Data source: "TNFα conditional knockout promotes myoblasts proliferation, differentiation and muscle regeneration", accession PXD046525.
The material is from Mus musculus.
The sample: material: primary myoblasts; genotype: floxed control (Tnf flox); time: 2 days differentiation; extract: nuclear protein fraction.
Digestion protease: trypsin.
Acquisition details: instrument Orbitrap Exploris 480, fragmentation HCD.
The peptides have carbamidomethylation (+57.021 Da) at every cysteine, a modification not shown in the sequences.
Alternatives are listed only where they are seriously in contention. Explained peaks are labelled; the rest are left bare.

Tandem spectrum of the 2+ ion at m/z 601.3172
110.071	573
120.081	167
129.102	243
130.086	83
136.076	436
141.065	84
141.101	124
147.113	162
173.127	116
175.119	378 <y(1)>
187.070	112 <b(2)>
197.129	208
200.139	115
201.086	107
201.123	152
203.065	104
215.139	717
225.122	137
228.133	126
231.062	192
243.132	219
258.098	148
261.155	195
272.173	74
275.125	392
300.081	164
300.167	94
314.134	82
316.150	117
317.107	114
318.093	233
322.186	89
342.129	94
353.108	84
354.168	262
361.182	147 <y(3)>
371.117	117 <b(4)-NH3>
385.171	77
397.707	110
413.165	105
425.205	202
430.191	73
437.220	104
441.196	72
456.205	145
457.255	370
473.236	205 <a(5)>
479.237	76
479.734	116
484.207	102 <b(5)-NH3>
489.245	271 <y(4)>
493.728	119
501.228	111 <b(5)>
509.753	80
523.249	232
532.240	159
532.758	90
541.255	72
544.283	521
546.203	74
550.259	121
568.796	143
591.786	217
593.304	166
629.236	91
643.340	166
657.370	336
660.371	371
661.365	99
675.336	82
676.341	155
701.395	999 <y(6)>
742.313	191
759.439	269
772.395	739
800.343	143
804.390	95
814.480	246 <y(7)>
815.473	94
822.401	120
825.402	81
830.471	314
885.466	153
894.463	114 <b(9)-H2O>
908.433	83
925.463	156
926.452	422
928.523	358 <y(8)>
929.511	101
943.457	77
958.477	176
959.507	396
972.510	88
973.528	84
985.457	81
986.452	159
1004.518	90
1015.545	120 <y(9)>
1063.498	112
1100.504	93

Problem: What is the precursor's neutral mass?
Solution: In daltons, 1200.620, from (m/z − 1.00728) × 2.

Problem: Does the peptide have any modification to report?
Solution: Yes, the peptide is modified: deamidation on N2.

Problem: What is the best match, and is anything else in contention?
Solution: AN[Deamidated]SNLVLQADR
ID confidence: 0.90

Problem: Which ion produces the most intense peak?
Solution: The peak at m/z 701.395 is assigned to y(6), which represents the last 6 residues (VLQADR), charge 1+.

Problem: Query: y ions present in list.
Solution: y1, y3, y4, y6, y7, y8 and y9.